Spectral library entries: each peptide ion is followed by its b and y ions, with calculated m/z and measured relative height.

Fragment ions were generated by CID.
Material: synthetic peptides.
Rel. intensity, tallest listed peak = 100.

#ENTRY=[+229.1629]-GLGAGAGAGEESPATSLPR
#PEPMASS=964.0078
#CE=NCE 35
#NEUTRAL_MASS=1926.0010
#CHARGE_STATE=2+
272.172 (4) [y2]
287.192 (10) [b1]
385.256 (10) [y3]
400.276 (27) [b2]
457.297 (28) [b3]
472.288 (15) [y4]
528.334 (50) [b4]
543.775 (1) [y10^2]
572.286 (3) [y11^2]
573.336 (11) [y5]
585.356 (49) [b5]
607.804 (2) [y12^2]
636.315 (1) [y13^2]
644.373 (3) [y6]
656.393 (60) [b6]
671.833 (4) [y14^2]
700.344 (2) [y15^2]
713.414 (41) [b7]
735.863 (1) [y16^2]
741.425 (54) [y7]
764.374 (5) [y17^2]
784.451 (56) [b8]
820.916 (6) [y18^2]
828.457 (100) [y8]
841.473 (23) [b9]
957.500 (12) [y9]
970.516 (25) [b10]
1086.543 (14) [y10]
1099.558 (87) [b11]
1143.564 (59) [y11]
1186.590 (53) [b12]
1214.601 (21) [y12]
1271.623 (68) [y13]
1283.643 (4) [b13]
1342.660 (39) [y14]
1354.680 (18) [b14]
1399.681 (70) [y15]
1455.728 (11) [b15]
1470.718 (17) [y16]
1527.740 (57) [y17]
1542.760 (3) [b16]
1640.824 (7) [y18]
1655.844 (27) [b17]
1752.897 (9) [b18]

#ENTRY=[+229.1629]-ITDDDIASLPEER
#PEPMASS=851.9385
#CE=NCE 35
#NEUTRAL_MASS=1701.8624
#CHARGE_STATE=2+
304.162 (10) [y2]
343.254 (19) [b1]
444.302 (6) [b2]
515.264 (2) [y9^2]
530.257 (11) [y4]
559.329 (50) [b3]
643.341 (5) [y5]
674.356 (53) [b4]
730.373 (11) [y6]
789.383 (100) [b5]
801.410 (17) [y7]
902.467 (18) [b6]
914.494 (97) [y8]
973.504 (34) [b7]
1029.521 (51) [y9]
1060.536 (8) [b8]
1144.548 (51) [y10]
1173.620 (8) [b9]
1259.575 (8) [y11]
1360.623 (27) [y12]
1399.715 (8) [b11]
1528.758 (7) [b12]

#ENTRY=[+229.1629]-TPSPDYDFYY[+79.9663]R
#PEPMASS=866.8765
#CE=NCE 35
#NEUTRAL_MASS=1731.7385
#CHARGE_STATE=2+
331.218 (28) [b1]
418.149 (3) [y2]
428.271 (1) [b2]
515.303 (13) [b3]
561.202 (1) [y7^2]
581.212 (6) [y3]
609.729 (4) [y8^2]
612.355 (3) [b4]
653.245 (2) [y9^2]
701.771 (15) [y10^2]
727.382 (56) [b5]
728.280 (100) [y4]
843.307 (12) [y5]
890.446 (4) [b6]
1005.473 (60) [b7]
1006.371 (91) [y6]
1121.398 (6) [y7]
1152.541 (6) [b8]
1218.450 (23) [y8]
1305.482 (14) [y9]
1315.604 (7) [b9]
1402.535 (47) [y10]
1558.634 (9) [b10]

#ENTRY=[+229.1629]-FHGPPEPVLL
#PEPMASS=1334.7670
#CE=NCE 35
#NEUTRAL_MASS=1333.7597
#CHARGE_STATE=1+
377.239 (2) [b1]
441.307 (6) [y4]
514.298 (25) [b2]
571.319 (30) [b3]
667.403 (4) [y6]
668.372 (5) [b4]
764.455 (66) [y7]
765.424 (3) [b5]
821.477 (23) [y8]
894.467 (100) [b6]
958.536 (48) [y9]
991.520 (4) [b7]
1090.588 (47) [b8]
1203.672 (77) [b9]

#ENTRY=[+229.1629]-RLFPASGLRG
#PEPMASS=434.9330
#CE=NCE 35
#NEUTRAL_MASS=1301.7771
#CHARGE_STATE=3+
173.116 (3) [y3^2]
193.639 (30) [b1^2]
245.143 (3) [y5^2]
250.181 (25) [b2^2]
280.661 (4) [y6^2]
323.716 (38) [b3^2]
329.188 (51) [y7^2]
345.224 (9) [y3]
372.242 (70) [b4^2]
386.271 (21) [b1]
402.246 (34) [y4]
407.760 (34) [b5^2]
451.276 (14) [b6^2]
479.787 (92) [b7^2]
489.278 (100) [y5]
499.355 (5) [b2]
536.329 (78) [b8^2]
560.315 (58) [y6]
614.380 (3) [b9^2]
646.424 (9) [b3]
657.368 (84) [y7]
804.436 (12) [y8]
814.514 (1) [b5]
917.520 (5) [y9]
958.567 (6) [b7]

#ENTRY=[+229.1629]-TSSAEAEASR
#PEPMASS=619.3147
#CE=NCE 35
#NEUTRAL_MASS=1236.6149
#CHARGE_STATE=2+
175.119 (3) [y1]
262.151 (3) [y2]
331.218 (14) [b1]
333.188 (61) [y3]
367.177 (3) [y7^2]
418.250 (13) [b2]
462.231 (6) [y4]
505.282 (20) [b3]
533.268 (99) [y5]
576.319 (36) [b4]
662.310 (8) [y6]
705.362 (99) [b5]
733.348 (17) [y7]
776.399 (49) [b6]
820.380 (28) [y8]
905.441 (100) [b7]
907.412 (47) [y9]
976.478 (22) [b8]
1063.510 (27) [b9]

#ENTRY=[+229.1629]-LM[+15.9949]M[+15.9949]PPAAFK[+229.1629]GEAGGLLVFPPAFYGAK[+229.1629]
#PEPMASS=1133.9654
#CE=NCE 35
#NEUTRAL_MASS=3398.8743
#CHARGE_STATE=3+
504.334 (6) [y3]
540.308 (9) [y8^2]
637.325 (3) [b3]
667.398 (6) [y4]
814.466 (6) [y5]
832.451 (6) [b11^2]
833.482 (3) [y14^2]
869.000 (3) [y15^2]
885.503 (3) [y6]
924.991 (3) [b14^2]
981.533 (22) [b15^2]
982.556 (12) [y7]
1038.075 (25) [b16^2]
1079.609 (100) [y8]
1087.609 (66) [b17^2]
1161.144 (41) [b18^2]
1226.677 (47) [y9]
1325.745 (19) [y10]
1382.286 (25) [y23^2]
1438.830 (16) [y11]
1448.781 (3) [b23^2]
1512.810 (3) [b25^2]
1665.957 (3) [y14]
1736.994 (3) [y15]

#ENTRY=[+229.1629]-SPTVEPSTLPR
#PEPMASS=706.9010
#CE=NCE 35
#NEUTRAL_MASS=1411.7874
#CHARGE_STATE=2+
272.172 (3) [y2]
287.171 (2) [y5^2]
317.202 (29) [b1]
385.256 (2) [y3]
486.303 (2) [y4]
515.303 (6) [b3]
548.803 (4) [y10^2]
573.336 (2) [y5]
614.371 (13) [b4]
670.388 (100) [y6]
743.414 (77) [b5]
799.431 (8) [y7]
840.466 (1) [b6]
898.499 (5) [y8]
927.498 (2) [b7]
999.547 (4) [y9]
1028.546 (5) [b8]
1096.600 (70) [y10]
1141.630 (13) [b9]
1238.683 (3) [b10]

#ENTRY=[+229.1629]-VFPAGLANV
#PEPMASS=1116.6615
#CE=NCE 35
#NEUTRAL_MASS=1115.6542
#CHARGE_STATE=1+
329.239 (12) [b1]
473.272 (1) [y5]
476.307 (65) [b2]
544.309 (1) [y6]
573.360 (5) [b3]
641.362 (57) [y7]
644.397 (32) [b4]
701.418 (48) [b5]
788.430 (83) [y8]
814.502 (100) [b6]
885.540 (99) [b7]
999.582 (93) [b8]

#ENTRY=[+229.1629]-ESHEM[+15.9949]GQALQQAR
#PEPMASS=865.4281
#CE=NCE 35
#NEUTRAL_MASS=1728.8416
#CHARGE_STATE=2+
359.213 (60) [b1]
374.215 (9) [y3]
446.245 (40) [b2]
502.273 (30) [y4]
522.734 (6) [b7^2]
558.253 (4) [b8^2]
583.304 (49) [b3]
614.795 (4) [b9^2]
615.357 (26) [y5]
678.824 (9) [b10^2]
686.394 (47) [y6]
712.346 (100) [b4]
742.854 (30) [b11^2]
778.372 (23) [b12^2]
814.453 (11) [y7]
859.382 (8) [b5]
871.474 (25) [y8]
916.403 (8) [b6]
1018.510 (42) [y9]
1044.462 (17) [b7]
1115.499 (25) [b8]
1147.552 (34) [y10]
1228.583 (26) [b9]
1284.611 (32) [y11]
1356.641 (13) [b10]
1371.643 (64) [y12]
1484.700 (4) [b11]
1555.737 (9) [b12]

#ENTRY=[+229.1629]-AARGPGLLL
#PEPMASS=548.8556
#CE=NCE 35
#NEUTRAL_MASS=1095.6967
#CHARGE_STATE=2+
245.186 (14) [y2]
293.187 (6) [b4^2]
301.207 (11) [b1]
341.714 (2) [b5^2]
363.237 (2) [y7^2]
370.224 (23) [b6^2]
372.244 (10) [b2]
426.766 (62) [b7^2]
483.308 (100) [b8^2]
512.344 (16) [y5]
528.346 (30) [b3]
569.366 (14) [y6]
585.367 (10) [b4]
725.467 (5) [y7]
739.441 (4) [b6]
796.504 (19) [y8]
852.525 (25) [b7]
965.609 (5) [b8]

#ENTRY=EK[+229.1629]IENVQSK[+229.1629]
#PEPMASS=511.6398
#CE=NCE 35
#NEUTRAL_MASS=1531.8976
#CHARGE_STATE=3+
188.642 (2) [y1^2]
232.158 (2) [y2^2]
244.158 (3) [b2^2]
296.187 (9) [y3^2]
300.700 (4) [b3^2]
345.721 (12) [y4^2]
365.221 (7) [b4^2]
376.276 (36) [y1]
402.742 (8) [y5^2]
422.242 (12) [b5^2]
463.308 (100) [y2]
467.264 (26) [y6^2]
471.777 (69) [b6^2]
487.308 (25) [b2]
523.806 (7) [y7^2]
535.806 (25) [b7^2]
579.322 (16) [b8^2]
591.366 (58) [y3]
600.392 (14) [b3]
690.435 (9) [y4]
702.435 (5) [y8^2]
729.434 (11) [b4]
804.478 (3) [y5]
843.477 (5) [b5]
942.546 (6) [b6]

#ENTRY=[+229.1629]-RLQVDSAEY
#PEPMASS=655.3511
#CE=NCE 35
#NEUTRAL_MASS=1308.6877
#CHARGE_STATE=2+
311.124 (3) [y2]
363.745 (2) [b4^2]
386.271 (2) [b1]
421.258 (100) [b5^2]
464.774 (10) [b6^2]
499.355 (3) [b2]
500.293 (18) [b7^2]
564.814 (85) [b8^2]
584.220 (1) [y5]
627.414 (8) [b3]
726.482 (2) [b4]
841.509 (6) [b5]
924.431 (7) [y8]
928.541 (2) [b6]
999.578 (8) [b7]
1128.621 (6) [b8]

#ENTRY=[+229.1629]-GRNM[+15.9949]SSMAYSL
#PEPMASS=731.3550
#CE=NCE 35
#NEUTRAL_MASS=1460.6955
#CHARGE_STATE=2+
505.241 (14) [b7^2]
540.760 (43) [b8^2]
557.336 (100) [b3]
622.292 (71) [b9^2]
665.808 (57) [b10^2]
1080.513 (14) [b8]